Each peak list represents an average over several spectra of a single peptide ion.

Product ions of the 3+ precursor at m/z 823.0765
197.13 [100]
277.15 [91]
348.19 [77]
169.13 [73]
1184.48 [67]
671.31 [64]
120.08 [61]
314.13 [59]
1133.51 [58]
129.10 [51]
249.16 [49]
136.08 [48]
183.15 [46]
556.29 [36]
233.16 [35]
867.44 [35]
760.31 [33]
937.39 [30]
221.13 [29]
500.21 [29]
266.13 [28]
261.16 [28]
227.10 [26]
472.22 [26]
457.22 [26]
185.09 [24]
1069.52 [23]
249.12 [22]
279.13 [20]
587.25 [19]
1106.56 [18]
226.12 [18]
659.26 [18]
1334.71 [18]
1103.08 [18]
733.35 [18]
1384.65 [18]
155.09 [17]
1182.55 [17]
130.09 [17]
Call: TFAHVDPVKEPIPVIPTC[+57.0215]HYM[+15.9949], 90%
Mods: carbamidomethylation on C18 and oxidation on M21
Formula: C113H171N27O31S2
Monoisotopic mass: 2466.2076 Da
Share of listed intensity explained: 35%
Source protein: Succinate dehydrogenase flavoprotein subunit (sdhA, P0AC41)
Position in protein: 336-356
Organism: Escherichia coli
Order not fixed by the main ion series: T1-F2, A3-H4, P7-V8, K9-I12, P13-V14, I15-M21
Assigned peaks:
mz,ion
120.08,imm(F)
136.08,imm(Y)
221.13,a2
249.12,b2
457.22,b4
556.29,b5
659.26,internal-PTC[+57.0215]HY
671.31,b6
760.31,y6-CH4SO
867.44,b8
937.39,y7
1069.52,y9-CH4SO
1106.56,b10-H2O
1133.51,y9
1334.71,b12

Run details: Species of origin: Escherichia coli. The experiment used HCD for fragmentation.